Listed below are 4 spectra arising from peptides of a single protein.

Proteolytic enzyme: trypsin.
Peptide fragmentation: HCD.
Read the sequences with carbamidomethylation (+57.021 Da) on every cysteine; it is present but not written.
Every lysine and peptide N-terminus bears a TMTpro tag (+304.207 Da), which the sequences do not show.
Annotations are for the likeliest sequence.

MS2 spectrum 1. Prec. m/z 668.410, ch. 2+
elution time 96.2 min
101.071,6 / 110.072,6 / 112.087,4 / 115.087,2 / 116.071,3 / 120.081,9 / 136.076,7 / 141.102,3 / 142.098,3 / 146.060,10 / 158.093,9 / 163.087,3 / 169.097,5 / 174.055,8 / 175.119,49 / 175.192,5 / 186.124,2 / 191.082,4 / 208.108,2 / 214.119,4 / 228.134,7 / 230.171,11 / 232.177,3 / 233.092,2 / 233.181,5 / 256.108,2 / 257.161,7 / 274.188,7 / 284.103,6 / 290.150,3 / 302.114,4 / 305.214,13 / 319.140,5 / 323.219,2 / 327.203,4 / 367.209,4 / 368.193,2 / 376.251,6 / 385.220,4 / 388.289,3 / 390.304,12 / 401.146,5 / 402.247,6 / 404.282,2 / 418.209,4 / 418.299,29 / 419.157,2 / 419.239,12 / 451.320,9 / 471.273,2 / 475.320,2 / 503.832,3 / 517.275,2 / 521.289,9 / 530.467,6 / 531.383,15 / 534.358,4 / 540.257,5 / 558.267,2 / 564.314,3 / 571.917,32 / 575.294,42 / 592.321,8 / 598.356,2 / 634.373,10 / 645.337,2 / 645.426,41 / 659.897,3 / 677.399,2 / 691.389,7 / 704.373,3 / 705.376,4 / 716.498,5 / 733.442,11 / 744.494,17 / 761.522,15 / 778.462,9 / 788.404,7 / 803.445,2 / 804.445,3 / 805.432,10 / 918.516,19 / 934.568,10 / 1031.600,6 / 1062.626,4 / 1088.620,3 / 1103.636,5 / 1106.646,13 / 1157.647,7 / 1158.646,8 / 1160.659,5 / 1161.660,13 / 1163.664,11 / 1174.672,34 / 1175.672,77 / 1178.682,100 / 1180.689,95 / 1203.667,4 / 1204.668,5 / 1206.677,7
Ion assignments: y1 at 175.119 | y2 at 274.188 | y3 at 402.247 | y4 at 592.321 | y5 at 691.389 | y6 at 805.432 | y7 at 918.516 | b1 at 418.299 | b2 at 531.383 | b3 at 645.426 | b4 at 744.494 | b5 at 934.568 | b6 at 1062.626 | y1-NH3 at 158.093 | y2-NH3 at 257.161 | y3-NH3 at 385.220 | y4-NH3 at 575.294 | y6-NH3 at 788.404 | a1 at 390.304 | a4 at 716.498 | precursor-NH3++ at 659.897 | internal LNV at 327.203 | internal VW(kyn)Q at 418.209 | internal LNVW(kyn) at 517.275 | imm(Q) at 101.071 | imm(R-NH3) at 112.087 | whole tag at 305.214
Ranked matches:
  LLNVW(kyn)QVR (prob. 0.90)

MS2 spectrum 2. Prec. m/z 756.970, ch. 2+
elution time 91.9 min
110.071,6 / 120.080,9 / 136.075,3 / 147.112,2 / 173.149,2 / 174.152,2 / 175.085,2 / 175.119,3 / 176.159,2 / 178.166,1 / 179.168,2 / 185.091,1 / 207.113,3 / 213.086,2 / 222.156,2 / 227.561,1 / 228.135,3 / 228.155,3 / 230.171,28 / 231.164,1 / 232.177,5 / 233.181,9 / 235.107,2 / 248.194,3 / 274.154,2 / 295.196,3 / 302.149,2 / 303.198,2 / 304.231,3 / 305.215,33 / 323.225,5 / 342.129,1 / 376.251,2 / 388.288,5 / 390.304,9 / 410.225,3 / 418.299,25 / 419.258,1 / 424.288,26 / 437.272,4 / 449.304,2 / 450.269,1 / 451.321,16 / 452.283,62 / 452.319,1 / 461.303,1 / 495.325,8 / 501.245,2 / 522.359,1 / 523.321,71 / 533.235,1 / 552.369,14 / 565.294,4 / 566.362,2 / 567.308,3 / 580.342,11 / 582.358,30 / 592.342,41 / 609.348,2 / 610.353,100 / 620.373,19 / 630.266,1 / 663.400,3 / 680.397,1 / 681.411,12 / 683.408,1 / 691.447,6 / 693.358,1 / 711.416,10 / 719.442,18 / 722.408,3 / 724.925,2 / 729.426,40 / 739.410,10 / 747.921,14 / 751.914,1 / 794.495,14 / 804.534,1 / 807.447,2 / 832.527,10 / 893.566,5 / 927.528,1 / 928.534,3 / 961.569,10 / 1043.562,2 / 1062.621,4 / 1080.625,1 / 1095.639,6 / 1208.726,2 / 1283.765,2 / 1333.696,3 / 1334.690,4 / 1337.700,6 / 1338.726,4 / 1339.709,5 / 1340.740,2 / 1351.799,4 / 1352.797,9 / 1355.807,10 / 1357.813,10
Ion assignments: y1 at 451.321 | y2 at 552.369 | y3 at 681.411 | y4 at 794.495 | y5 at 893.566 | y6 at 1095.639 | b1 at 418.299 | b2 at 620.373 | b3 at 719.442 | b4 at 832.527 | b5 at 961.569 | b6 at 1062.621 | y3-H2O at 663.400 | a1 at 390.304 | a3 at 691.447 | a4 at 804.534 | whole tag at 305.215
Ranked matches:
  LW(ox)VLETK (prob. 0.90)

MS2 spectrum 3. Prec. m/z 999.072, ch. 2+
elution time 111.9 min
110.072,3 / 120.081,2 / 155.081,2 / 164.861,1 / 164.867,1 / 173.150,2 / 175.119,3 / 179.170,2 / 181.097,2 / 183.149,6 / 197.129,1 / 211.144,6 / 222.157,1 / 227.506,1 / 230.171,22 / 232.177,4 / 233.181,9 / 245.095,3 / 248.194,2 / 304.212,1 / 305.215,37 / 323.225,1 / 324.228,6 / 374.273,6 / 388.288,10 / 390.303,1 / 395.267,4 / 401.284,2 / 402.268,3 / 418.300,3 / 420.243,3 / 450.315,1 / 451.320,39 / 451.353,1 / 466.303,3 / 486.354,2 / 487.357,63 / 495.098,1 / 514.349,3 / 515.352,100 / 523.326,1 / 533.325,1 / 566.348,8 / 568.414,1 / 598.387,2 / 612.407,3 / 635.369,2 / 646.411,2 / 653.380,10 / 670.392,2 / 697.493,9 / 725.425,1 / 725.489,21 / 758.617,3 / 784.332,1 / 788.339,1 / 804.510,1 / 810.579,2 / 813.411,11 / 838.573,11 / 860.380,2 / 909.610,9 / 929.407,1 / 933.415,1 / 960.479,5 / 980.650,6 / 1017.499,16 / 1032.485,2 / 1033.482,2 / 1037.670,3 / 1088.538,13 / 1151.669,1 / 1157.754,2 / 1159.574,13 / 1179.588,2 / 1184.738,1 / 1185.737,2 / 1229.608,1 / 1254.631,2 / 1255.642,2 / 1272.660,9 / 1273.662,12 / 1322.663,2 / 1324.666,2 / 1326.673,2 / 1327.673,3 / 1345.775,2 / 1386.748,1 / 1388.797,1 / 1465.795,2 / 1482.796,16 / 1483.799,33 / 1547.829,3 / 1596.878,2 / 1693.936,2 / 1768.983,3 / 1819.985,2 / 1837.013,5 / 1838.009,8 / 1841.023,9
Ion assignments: y1 at 451.320 | y2 at 566.348 | y3 at 653.380 | y4 at 813.411 | y5 at 960.479 | y6 at 1017.499 | y7 at 1088.538 | y8 at 1159.574 | y9 at 1272.660 | y11 at 1482.796 | b1 at 402.268 | b2 at 515.352 | b3 at 612.407 | b4 at 725.489 | b5 at 838.573 | b6 at 909.610 | b7 at 980.650 | b8 at 1037.670 | b9 at 1184.738 | y3-H2O at 635.369 | y9-NH3 at 1255.642 | a1 at 374.273 | a2 at 487.357 | a4 at 697.493 | a5 at 810.579 | internal IP-CO at 183.149 | internal IP at 211.144 | internal IPI at 324.228 | internal PILA at 395.267 | internal PILAA at 466.303 | internal PILAAG at 523.326 | imm(F) at 120.081 | whole tag at 305.215 | b9 isotope at 1185.737 | y9 isotope at 1273.662
Ranked matches:
  PIPILAAGFCSDK (prob. 0.99)

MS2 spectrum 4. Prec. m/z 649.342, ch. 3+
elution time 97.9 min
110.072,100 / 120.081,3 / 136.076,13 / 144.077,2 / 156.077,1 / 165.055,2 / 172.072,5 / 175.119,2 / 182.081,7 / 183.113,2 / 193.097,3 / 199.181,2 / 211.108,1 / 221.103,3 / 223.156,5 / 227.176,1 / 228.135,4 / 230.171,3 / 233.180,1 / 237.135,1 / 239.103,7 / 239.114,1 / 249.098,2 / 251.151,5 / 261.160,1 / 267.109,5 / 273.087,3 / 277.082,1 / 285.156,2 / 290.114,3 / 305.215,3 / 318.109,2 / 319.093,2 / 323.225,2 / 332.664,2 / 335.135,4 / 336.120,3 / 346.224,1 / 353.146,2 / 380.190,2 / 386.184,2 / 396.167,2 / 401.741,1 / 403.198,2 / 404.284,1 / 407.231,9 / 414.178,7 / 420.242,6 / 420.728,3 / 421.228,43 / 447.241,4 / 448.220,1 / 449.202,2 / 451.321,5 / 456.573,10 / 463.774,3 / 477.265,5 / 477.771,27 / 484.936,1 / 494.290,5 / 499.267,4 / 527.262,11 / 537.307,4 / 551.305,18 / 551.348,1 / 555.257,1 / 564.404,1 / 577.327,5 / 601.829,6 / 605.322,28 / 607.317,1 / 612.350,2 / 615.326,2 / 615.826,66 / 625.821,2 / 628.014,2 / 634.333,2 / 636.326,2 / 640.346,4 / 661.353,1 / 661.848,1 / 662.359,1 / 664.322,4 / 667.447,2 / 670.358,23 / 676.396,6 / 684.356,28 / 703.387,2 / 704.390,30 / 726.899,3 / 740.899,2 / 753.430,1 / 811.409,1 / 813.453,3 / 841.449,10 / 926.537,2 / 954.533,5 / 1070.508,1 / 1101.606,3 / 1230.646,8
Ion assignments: y1 at 182.081 | y2 at 239.103 | y3 at 353.146 | b1 at 420.242 | b2 at 477.265 | b3 at 605.322 | b4 at 704.390 | b5 at 841.449 | b5++ at 421.228 | b6 at 954.533 | b6++ at 477.771 | b7 at 1101.606 | b7++ at 551.305 | b8 at 1230.646 | b8++ at 615.826 | b9++ at 684.356 | b10++ at 740.899 | y3-H2O at 335.135 | y3-NH3 at 336.120 | y4-H2O at 448.220 | y4-NH3 at 449.202 | b8-NH3++ at 607.317 | a3 at 577.327 | a4 at 676.396 | a5 at 813.453 | a6 at 926.537 | internal NG-CO at 144.077 | internal NG at 172.072 | internal IL-CO at 199.181 | internal HL-CO at 223.156 | internal IL at 227.176 | internal QV at 228.135 | internal VH at 237.135 | internal EH-CO at 239.114 | internal EH-H2O at 249.098 | internal HL at 251.151 | internal LF at 261.160 | internal EH at 267.109 | internal GQV at 285.156 | internal EHI at 380.190 | internal FEH-H2O at 396.167 | internal FEH at 414.178 | internal HLFE at 527.262 | imm(H) at 110.072 | imm(F) at 120.081 | imm(Y) at 136.076 | whole tag at 305.215
Ranked matches:
  DGQVHLFEHILNGY (prob. 0.99)

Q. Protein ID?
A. WD repeat-containing protein 43 (WDR43, Q15061, Homo sapiens).

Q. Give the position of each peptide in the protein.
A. LWVLETK (192-198), LLNVWQVR (245-252), DGQVHLFEHILNGY (293-306), PIPILAAGFCSDK (332-344).

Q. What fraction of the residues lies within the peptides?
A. 42 of 677 amino acid residues (6%).